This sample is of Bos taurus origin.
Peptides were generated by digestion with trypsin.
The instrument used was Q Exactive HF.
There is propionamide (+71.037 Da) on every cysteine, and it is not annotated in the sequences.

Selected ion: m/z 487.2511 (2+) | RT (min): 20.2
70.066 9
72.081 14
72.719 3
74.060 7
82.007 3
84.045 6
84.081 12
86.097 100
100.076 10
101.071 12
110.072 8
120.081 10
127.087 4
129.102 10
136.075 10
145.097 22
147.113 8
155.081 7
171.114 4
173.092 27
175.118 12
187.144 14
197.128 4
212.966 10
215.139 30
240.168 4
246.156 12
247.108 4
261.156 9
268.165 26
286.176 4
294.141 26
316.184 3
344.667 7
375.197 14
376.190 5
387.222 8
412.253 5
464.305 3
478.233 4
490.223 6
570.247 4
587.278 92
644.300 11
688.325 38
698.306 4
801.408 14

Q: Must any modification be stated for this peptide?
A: The answer is no.

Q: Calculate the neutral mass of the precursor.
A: Evaluating 2 × (m/z − 1.00728) gives 972.488 Da.

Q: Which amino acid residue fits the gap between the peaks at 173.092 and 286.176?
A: Observed 113.084, residue mass 113.084, matched to leucine or isoleucine (L/I).

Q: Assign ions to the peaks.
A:
175.118: y1 +R
246.156: y2 +A
375.197: y3 +E
490.223: y4 +D
587.278: y5 +P
294.141: y5 2+
688.325: y6 +T
344.667: y6 2+
801.408: y7 +I
173.092: b2 +AT
286.176: b3 +I
387.222: b4 +T
570.247: y5-NH3
155.081: b2-H2O
268.165: b3-H2O
145.097: a2
187.144: TI-CO internal
197.128: TI-H2O internal
215.139: TI internal
316.184: TIT internal
70.066: imm P
74.060: imm T
84.045: imm E-H2O
86.097: imm L/I

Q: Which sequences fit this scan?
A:
1. ATITPDEAR - almost certain

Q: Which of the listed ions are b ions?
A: b2, b3 and b4.

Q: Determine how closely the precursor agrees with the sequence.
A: That is an error of 0.0 ppm, since the calculated m/z is 487.2511.

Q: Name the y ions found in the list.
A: y1, y2, y3, y4, y5, y6 and y7.

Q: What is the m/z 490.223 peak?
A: m/z 490.223 is due to y4, that is, the last 4 residues (DEAR), charge 1+.